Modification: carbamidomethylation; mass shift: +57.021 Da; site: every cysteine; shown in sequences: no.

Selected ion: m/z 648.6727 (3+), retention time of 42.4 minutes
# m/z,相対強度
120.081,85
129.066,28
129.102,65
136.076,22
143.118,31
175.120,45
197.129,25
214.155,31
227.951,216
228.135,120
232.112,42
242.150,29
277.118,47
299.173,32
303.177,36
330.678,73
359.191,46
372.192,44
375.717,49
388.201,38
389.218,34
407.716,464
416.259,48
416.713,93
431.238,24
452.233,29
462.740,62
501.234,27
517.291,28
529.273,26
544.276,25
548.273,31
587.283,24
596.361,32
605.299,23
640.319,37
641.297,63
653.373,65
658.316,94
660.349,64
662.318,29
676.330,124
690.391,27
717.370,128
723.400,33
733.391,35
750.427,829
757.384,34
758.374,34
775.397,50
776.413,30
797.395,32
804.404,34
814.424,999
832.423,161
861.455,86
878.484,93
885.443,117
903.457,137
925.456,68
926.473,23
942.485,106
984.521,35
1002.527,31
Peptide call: QLFESAVGAVQPGPM(+15.99)LQR
Certainty: very high
Other candidates: -
Modifications: oxidation on M15; Calculated monoisotopic mass: 1942.9935 Da; Precursor error: +1.4 ppm; Explained intensity: 79%; Cleavages seen: 14 of 17; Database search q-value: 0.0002; From protein: Glycerate kinase (GLYCTK, G5AXM5); Species: Heterocephalus glaber; Order not fixed by the main ion series: Q1-L2, E4-S5, P14-M15
Peak annotations:
175.120,y1
303.177,y2
416.259,y3
660.349,y5
330.678,y5++
717.370,y6
359.191,y6++
814.424,y7
407.716,y7++
942.485,y8
242.150,b2
389.218,b3
605.299,b5
676.330,b6
775.397,b7
832.423,b8
903.457,b9
1002.527,b10
653.373,y6-CH4SO
750.427,y7-CH4SO
797.395,y7-NH3
375.717,y7-CH4SO++
878.484,y8-CH4SO
925.456,y8-NH3
372.192,b3-NH3
501.234,b4-NH3
587.283,b5-H2O
658.316,b6-H2O
757.384,b7-H2O
758.374,b7-NH3
885.443,b9-H2O
984.521,b10-H2O
214.155,a2
129.066,int. GA
228.135,int. VQ
277.118,int. FE
299.173,int. AVQ
120.081,imm. F

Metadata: Species in the dataset: Mus musculus and Heterocephalus glaber. The sample: extract: in-gel tryptic digest. Protease: trypsin. Acquisition: HCD on Orbitrap Exploris 480.